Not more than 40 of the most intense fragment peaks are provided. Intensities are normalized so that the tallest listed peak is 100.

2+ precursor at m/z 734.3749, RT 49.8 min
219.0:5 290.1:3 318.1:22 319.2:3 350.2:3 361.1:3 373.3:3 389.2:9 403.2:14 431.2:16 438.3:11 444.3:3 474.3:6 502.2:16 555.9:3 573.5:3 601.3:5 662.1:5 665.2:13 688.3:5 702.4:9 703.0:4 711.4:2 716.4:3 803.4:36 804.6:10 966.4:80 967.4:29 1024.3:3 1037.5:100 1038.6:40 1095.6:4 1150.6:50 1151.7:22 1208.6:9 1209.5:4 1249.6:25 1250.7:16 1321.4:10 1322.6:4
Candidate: not identified
Measured neutral mass: 1466.735 Da

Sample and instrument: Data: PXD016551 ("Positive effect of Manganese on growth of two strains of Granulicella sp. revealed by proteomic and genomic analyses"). The sample is from Granulicella sp. The sample: strain: WH15; genome: CP042596; material: cells (cytosolic protein extract); time: day 4 of growth; medium: PSYL5 medium. Protease: trypsin. Instrument: LTQ Orbitrap Velos; fragmentation: CID. Fragment tolerance: 0.5 m/z.